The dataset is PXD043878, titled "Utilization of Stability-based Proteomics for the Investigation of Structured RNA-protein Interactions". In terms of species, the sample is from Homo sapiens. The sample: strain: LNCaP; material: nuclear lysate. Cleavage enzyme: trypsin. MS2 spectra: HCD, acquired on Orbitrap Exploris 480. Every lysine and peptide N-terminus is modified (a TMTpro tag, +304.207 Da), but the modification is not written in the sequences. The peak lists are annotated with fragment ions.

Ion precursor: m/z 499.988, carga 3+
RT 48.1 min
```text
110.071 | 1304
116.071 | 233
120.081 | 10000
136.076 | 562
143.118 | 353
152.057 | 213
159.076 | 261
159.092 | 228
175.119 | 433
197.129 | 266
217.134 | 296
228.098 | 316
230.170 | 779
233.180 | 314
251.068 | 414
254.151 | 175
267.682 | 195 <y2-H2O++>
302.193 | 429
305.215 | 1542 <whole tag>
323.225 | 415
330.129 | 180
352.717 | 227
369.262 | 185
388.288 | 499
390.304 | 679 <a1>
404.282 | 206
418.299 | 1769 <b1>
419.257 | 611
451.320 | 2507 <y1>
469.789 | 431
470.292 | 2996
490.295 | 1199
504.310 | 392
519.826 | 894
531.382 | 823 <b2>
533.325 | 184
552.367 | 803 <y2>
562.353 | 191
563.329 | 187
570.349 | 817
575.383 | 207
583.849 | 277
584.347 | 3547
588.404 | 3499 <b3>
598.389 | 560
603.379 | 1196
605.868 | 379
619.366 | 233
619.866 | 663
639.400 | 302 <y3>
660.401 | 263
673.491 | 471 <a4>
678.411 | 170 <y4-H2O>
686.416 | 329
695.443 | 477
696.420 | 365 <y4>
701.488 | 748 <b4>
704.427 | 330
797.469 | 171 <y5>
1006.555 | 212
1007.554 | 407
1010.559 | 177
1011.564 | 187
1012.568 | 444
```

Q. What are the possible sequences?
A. LLGLTGSTK
ID confidence: 99%
Alternatives: none close

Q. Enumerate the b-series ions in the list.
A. b1, b2, b3 and b4.

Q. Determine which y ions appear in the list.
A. y1, y2, y3, y4 and y5.